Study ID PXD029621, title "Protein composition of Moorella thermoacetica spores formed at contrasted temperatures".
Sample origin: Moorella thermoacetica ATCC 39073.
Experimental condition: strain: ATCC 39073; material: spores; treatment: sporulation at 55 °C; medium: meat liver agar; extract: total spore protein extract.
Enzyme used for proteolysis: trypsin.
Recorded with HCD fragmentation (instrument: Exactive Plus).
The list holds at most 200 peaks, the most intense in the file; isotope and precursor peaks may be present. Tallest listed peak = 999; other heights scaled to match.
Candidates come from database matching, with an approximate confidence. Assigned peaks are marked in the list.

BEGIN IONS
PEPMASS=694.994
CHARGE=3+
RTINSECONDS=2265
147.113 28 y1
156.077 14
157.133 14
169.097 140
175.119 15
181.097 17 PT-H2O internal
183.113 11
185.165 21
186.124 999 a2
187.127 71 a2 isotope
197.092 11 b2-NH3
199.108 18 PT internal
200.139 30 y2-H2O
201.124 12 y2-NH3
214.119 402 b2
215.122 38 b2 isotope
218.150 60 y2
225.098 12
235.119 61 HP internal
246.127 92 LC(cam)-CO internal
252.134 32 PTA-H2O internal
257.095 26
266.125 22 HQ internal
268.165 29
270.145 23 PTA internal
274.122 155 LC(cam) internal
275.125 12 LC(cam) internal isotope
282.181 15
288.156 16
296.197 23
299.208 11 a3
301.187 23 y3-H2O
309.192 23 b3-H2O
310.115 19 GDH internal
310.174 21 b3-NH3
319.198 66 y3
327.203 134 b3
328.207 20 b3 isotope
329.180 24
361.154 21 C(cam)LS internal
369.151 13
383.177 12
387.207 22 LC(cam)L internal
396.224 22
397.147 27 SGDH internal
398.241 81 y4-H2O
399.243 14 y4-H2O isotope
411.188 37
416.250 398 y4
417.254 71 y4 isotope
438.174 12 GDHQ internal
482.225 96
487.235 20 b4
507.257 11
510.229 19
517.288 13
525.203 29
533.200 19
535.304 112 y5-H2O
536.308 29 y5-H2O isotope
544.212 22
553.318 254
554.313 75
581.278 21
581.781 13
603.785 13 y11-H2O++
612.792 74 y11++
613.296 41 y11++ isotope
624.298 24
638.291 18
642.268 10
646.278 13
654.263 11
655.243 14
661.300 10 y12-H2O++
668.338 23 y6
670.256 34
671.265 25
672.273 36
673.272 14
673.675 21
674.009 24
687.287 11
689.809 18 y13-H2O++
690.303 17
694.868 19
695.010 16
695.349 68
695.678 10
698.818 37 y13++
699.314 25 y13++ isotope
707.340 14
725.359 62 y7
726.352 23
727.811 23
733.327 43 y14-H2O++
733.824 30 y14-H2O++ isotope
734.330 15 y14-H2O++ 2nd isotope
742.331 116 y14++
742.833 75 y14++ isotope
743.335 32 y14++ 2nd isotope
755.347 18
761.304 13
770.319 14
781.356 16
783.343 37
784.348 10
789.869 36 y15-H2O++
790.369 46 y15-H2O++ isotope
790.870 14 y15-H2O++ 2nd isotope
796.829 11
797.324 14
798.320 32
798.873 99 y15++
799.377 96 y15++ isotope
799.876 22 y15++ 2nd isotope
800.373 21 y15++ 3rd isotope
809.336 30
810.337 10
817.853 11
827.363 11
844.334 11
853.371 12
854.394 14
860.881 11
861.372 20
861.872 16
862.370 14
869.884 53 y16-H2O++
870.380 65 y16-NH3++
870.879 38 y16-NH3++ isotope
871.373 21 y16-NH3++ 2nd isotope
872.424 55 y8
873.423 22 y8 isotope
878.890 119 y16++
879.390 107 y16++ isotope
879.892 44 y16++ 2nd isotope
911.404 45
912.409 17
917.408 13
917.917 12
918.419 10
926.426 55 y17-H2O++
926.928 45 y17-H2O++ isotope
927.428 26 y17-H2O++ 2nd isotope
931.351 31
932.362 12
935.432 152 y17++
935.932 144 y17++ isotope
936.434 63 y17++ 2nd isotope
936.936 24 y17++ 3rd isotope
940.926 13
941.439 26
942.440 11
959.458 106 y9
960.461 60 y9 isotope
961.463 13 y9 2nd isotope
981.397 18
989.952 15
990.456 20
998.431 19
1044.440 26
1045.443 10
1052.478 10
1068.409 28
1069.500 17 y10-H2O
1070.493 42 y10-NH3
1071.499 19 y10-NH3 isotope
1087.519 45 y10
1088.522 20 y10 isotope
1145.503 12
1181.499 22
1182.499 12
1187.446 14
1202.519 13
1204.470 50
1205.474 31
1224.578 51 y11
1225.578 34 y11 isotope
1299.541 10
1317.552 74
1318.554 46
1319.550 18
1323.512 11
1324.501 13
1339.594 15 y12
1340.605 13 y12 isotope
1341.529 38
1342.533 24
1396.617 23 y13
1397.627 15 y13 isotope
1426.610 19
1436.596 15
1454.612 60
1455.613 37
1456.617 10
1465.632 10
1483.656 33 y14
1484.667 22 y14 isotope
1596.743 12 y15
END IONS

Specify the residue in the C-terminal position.
K, lysine.

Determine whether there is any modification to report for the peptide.
Yes. Reportable: carbamidomethylation on C4 and deamidation on N14.

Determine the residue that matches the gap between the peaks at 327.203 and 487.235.
A gap of 160.032 fits cysteine (C) with carbamidomethylation, residue mass 160.031.

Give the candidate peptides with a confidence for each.
NVLC(cam)LSGDHQSFGN(deam)HPTAK
How sure: firm, 99%
Alternative assignments: nothing close

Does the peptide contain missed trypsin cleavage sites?
Count: 0.